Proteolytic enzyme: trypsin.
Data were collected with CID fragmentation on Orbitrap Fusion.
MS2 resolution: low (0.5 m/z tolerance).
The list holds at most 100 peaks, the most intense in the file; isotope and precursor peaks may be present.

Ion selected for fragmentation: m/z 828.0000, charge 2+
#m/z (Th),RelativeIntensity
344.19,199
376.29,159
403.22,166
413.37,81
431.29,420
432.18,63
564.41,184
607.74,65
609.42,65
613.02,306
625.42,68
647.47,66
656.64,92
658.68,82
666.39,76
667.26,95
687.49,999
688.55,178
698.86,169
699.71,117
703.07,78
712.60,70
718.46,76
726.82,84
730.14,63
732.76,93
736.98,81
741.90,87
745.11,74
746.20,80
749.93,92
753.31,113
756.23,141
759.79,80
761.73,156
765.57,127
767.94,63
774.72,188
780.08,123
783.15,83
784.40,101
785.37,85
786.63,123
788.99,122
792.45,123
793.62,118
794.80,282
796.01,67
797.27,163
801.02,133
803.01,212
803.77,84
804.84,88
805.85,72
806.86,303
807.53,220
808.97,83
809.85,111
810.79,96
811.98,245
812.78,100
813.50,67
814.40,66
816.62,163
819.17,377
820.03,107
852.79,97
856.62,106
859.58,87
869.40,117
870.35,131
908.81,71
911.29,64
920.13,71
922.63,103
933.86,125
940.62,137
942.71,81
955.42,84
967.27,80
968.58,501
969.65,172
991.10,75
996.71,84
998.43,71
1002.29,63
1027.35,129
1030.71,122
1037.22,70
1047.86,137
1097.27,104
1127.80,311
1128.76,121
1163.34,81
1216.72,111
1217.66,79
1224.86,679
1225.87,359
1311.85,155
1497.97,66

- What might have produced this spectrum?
  [TMT6plex]-NSPPPFVPTLK[TMT6plex], probability 0.99

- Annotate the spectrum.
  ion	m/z
y4	687.49
y9	1224.86
b7	968.58
b2	431.29
precursor-H2O 2+	819.17
y9 isotope	1225.87
y8	1127.80
y9 2+	613.02
b1	344.19
y8 2+	564.41
y4 isotope	688.55
b7 isotope	969.65
a2	403.22
y1	376.29
y10	1311.85
a7	940.62
y5	786.63
y7	1030.71
y8 isotope	1128.76
b6	869.40
y10 2+	656.64
b2-H2O	413.37
b4	625.42
y10-H2O 2+	647.47
b2 isotope	432.18